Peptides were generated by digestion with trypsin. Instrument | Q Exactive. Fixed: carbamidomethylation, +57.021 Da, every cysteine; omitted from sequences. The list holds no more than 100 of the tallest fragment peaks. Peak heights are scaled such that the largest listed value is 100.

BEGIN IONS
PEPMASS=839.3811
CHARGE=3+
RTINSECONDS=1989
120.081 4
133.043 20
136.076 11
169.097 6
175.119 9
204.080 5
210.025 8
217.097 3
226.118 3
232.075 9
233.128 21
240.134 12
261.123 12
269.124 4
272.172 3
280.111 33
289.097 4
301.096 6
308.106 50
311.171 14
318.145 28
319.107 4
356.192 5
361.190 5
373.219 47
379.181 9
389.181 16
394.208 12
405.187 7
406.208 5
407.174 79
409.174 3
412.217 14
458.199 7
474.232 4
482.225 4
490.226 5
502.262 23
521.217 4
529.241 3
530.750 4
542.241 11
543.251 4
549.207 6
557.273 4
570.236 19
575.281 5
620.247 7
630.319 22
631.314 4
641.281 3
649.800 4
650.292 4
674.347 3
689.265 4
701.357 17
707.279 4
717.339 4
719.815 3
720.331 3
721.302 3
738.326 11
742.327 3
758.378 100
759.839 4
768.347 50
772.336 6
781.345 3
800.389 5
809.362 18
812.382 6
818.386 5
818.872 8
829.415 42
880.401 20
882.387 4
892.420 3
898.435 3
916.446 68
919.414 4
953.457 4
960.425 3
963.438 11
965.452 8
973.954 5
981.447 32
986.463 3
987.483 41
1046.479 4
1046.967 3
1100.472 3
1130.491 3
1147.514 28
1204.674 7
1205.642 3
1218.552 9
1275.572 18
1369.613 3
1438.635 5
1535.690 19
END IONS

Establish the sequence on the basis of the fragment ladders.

The neutral mass is 2515.121 Da for the 3+ precursor at m/z 839.3811.

From the C-terminus, the y series, with water plus one proton (19.018) as its origin:
y1 175.119: +156.101 = R
y3 373.219: +198.100 = a gap that could be P + T
y4 502.262: +129.043 = E
y5 630.319: +128.057 = Q
y6 701.357: +71.038 = A
y7 758.378: +57.021 = G
y8 829.415: +71.037 = A
y9 916.446: +87.031 = S
y10 987.483: +71.037 = A
y11 1147.514: +160.031 = C(+57.02)
y12 1218.552: +71.038 = A
y13 1275.572: +57.020 = G
y14 1438.635: +163.063 = Y
y15 1535.690: +97.055 = P
Gap from the last y ion to MH+: 980.44 = unidentified residues

b ladder from the N-terminus, baseline proton = 1.007:
b2 308.106: +307.099 = a gap that could be C(+57.02) + F
b3 407.174: +99.068 = V
b4 570.236: +163.062 = Y
b6 738.326: +168.090 = a gap that could be A + P
b7 809.362: +71.036 = A
b8 880.401: +71.039 = A
b9 981.447: +101.046 = T
b ion 1369.613: +388.166 = unidentified residues

These steps get as far as {307.099}VY{168.090}AATPYGACASAGAQE{198.100}R, leaving the gaps open.

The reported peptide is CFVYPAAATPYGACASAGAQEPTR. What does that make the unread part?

307.099 = C[+57.0215]F (calculated 307.099)
168.090 = PA (calculated 168.090)
198.100 = PT (calculated 198.100)
Its calculated mass is 2515.126 Da, and the precursor gives 2515.121.

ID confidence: 0.99
Peak labels: 120.08 imm(F), 133.04 a1, 136.08 imm(Y), 169.10 int PA, 175.12 y1, 204.08 int AC-CO, 232.08 int AC, 233.13 int YP-CO, 240.13 int PAA, 261.12 int YP, 280.11 a2, 289.10 int GAC, 301.10 int CAS-H2O, 308.11 b2, 311.17 int PAAA, 318.15 int PYG, 319.11 int CAS, 356.19 y3-NH3, 373.22 y3, 379.18 a3, 389.18 int PYGA, 406.21 y8-H2O^2, 407.17 b3, 412.22 int PAAAT, 502.26 y4, 542.24 a4, 570.24 b4, 620.25 int PYGACA, 630.32 y5, 701.36 y6, 719.82 y14^2, 738.33 b6, 758.38 y7, 759.84 y15-NH3^2, 768.35 y15^2, 809.36 b7, 812.38 y8-NH3, 818.87 y16^2, 829.42 y8, 880.40 b8, 898.44 y9-H2O, 916.45 y9, 953.46 a9, 963.44 b9-H2O, 973.95 y20^2, 981.45 b9, 987.48 y10, 1046.48 y21-H2O^2, 1046.97 y21-NH3^2, 1130.49 y11-NH3, 1147.51 y11, 1218.55 y12, 1275.57 y13, 1369.61 b13, 1438.64 y14, 1535.69 y15